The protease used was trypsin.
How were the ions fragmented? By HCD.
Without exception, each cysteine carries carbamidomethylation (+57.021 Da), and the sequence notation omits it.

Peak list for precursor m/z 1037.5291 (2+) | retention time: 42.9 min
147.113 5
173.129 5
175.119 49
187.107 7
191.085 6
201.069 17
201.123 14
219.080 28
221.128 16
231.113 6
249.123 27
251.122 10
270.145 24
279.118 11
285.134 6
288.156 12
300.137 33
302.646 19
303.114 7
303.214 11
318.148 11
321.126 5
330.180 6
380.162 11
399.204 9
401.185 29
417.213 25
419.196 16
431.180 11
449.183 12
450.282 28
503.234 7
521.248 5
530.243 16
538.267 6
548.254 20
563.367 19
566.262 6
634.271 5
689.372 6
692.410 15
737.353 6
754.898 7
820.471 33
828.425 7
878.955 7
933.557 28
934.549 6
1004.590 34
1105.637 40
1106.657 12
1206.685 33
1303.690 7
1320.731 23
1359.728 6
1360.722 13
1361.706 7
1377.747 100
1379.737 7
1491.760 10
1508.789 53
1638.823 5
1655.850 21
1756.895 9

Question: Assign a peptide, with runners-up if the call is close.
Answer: MSVTFMGNTTAIQEIFKR [0.99]

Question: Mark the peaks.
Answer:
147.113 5 none
173.129 5 int(VT-CO)
175.119 49 y1
187.107 7 int(SV)
191.085 6 a2
201.069 17 b2-H2O
201.123 14 int(VT)
219.080 28 b2
221.128 16 int(TF-CO)
231.113 6 int(TF-H2O)
249.123 27 int(TF)
251.122 10 int(FM-CO)
270.145 24 int(SVT-H2O)
279.118 11 int(FM)
285.134 6 none
288.156 12 int(SVT)
300.137 33 b3-H2O
302.646 19 none
303.114 7 int(MGN)
303.214 11 y2
318.148 11 b3
321.126 5 none
330.180 6 none
380.162 11 int(TFM)
399.204 9 none
401.185 29 b4-H2O
417.213 25 none
419.196 16 b4
431.180 11 none
449.183 12 none
450.282 28 y3
503.234 7 none
521.248 5 none
530.243 16 none
538.267 6 a5
548.254 20 b5-H2O
563.367 19 y4
566.262 6 b5
634.271 5 none
689.372 6 y12²⁺
692.410 15 y5
737.353 6 none
754.898 7 y13²⁺
820.471 33 y6
828.425 7 y14²⁺
878.955 7 y15²⁺
933.557 28 y7
934.549 6 none
1004.590 34 y8
1105.637 40 y9
1106.657 12 none
1206.685 33 y10
1303.690 7 y11-NH3
1320.731 23 y11
1359.728 6 y12-H2O
1360.722 13 y12-NH3
1361.706 7 none
1377.747 100 y12
1379.737 7 none
1491.760 10 y13-NH3
1508.789 53 y13
1638.823 5 y14-NH3
1655.850 21 y14
1756.895 9 y15

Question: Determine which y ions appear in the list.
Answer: y1, y2, y3, y4, y5, y6, y7, y8, y9, y10, y11, y12, y13, y14 and y15.

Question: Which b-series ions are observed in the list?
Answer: b2, b3, b4 and b5.

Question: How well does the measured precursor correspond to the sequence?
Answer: theoretical_mz=1037.5266; error=+2.4 ppm.

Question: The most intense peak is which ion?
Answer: Ion: y12. m/z: 1377.747. Corresponds to the last 12 residues (GNTTAIQEIFKR), charge 1+.